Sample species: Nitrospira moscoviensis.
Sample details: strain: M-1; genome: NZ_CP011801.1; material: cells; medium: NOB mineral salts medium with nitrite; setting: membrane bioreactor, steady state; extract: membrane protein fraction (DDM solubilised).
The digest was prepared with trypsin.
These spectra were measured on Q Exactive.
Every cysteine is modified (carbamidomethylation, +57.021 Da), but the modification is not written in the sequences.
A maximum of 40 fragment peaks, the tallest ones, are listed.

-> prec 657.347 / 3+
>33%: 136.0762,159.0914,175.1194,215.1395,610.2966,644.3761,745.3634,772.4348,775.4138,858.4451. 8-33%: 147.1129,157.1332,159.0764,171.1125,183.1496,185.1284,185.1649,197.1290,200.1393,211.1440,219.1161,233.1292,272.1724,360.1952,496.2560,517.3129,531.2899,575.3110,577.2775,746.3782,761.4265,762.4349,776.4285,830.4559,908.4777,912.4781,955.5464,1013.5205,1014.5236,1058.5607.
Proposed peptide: RSGEFPALVTHMIAVGER (0.99)
Mods: none; Intensity explained: 36%; Protein match: General secretion pathway protein F (gspF, A0A0K2GC48); Position in protein: 332-349; Residues whose order the peaks leave open: R1-F5, P6-A7, A14-E17
Annotation: 175.1194 -> y(1) | 531.2899 -> y(5) | 644.3761 -> y(6) | 775.4138 -> y(7) | 912.4781 -> y(8) | 1013.5205 -> y(9) | 577.2775 -> b(5) | 745.3634 -> b(7) | 858.4451 -> b(8) | 1058.5607 -> b(10) | 830.4559 -> a(8) | 1014.5236 -> y(9) M+1